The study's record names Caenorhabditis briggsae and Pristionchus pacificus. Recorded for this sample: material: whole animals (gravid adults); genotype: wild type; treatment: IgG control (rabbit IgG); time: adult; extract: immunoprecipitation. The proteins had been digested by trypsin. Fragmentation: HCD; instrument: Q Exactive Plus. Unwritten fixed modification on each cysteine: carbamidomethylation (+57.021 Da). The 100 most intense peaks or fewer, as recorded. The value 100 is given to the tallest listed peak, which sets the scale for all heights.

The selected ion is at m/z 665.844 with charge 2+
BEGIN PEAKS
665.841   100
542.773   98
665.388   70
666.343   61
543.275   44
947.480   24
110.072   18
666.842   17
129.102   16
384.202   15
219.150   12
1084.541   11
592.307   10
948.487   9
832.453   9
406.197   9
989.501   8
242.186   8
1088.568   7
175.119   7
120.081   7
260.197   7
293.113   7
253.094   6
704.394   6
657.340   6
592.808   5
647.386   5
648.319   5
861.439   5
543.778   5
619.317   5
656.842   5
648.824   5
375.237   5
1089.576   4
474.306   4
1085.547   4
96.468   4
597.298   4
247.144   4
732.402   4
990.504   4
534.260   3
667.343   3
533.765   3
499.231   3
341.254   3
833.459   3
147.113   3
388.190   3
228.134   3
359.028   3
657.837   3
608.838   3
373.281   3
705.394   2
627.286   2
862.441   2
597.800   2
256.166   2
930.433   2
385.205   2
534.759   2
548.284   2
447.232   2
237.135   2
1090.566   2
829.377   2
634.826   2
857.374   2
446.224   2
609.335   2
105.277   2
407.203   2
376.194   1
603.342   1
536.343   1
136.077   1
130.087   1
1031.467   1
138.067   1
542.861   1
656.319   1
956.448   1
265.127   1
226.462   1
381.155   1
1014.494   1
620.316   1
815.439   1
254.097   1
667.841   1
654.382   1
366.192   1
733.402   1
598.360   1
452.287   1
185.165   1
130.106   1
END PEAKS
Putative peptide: FVHDQTEVSIR, almost certain
Molecular formula: C58H91N17O19
Calculated monoisotopic mass: 1329.6677 Da
Cleavages seen: 9 of 10
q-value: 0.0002
Order taken from the database: S9-I10
Fragment matches:
| m/z | ion |
|---|---|
| 110.072 | imm(H) |
| 120.081 | imm(F) |
| 175.119 | y1 |
| 219.150 | a2 |
| 237.135 | internal VH |
| 247.144 | b2 |
| 253.094 | internal HD |
| 254.097 | internal HD M+1 |
| 366.192 | b3-18 |
| 375.237 | y3 |
| 381.155 | internal HDQ |
| 384.202 | b3 |
| 385.205 | b3 M+1 |
| 474.306 | y4 |
| 499.231 | b4 |
| 533.765 | y9-18^2+ |
| 534.260 | y9-17^2+ |
| 534.759 | y9-17^2+ M+1 |
| 542.773 | y9^2+ |
| 543.275 | y9^2+ M+1 |
| 543.778 | y9^2+ M+2 |
| 592.307 | y10^2+ |
| 592.808 | y10^2+ M+1 |
| 603.342 | y5 |
| 627.286 | b5 |
| 656.842 | prec-18^2+ |
| 657.340 | prec-18^2+ M+1 |
| 657.837 | prec-18^2+ M+2 |
| 665.841 | prec^2+ |
| 666.343 | prec^2+ M+1 |
| 666.842 | prec^2+ M+2 |
| 667.343 | prec^2+ M+3 |
| 704.394 | y6 |
| 705.394 | y6 M+1 |
| 832.453 | y7 |
| 833.459 | y7 M+1 |
| 857.374 | b7 |
| 947.480 | y8 |
| 948.487 | y8 M+1 |
| 956.448 | b8 |
| 1084.541 | y9 |
| 1085.547 | y9 M+1 |